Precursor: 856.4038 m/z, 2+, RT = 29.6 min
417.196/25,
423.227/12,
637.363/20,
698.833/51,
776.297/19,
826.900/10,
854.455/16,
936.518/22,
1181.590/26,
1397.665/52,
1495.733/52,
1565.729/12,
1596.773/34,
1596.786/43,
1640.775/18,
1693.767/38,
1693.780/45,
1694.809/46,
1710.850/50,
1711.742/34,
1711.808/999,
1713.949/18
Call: N[+0.9840]TVTDEDGNKTIEFK
Probability correct: 90%
PTMs: deamidation on N1 | Mass error: -1.0 ppm | Explained intensity: 75% | Cleavages seen: 7 of 14 | Order not shown by the fragments: D5-D7, G8-K10, T11-I12, E13-K15
Fragment assignments:
417.196 b4
423.227 y3
637.363 y5
698.833 y12²⁺
776.297 b7
936.518 y8
1495.733 y13
1596.773 y14
1711.808 p

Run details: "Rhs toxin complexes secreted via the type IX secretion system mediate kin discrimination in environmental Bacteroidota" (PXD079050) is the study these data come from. Organism of origin: Chryseobacterium nematophagum. Conditions of this sample: material: culture supernatant (secreted proteins); genotype: wild type; time: overnight culture; extract: TCA precipitation. Proteins were subjected to digestion with trypsin. Instrument for these spectra: timsTOF HT.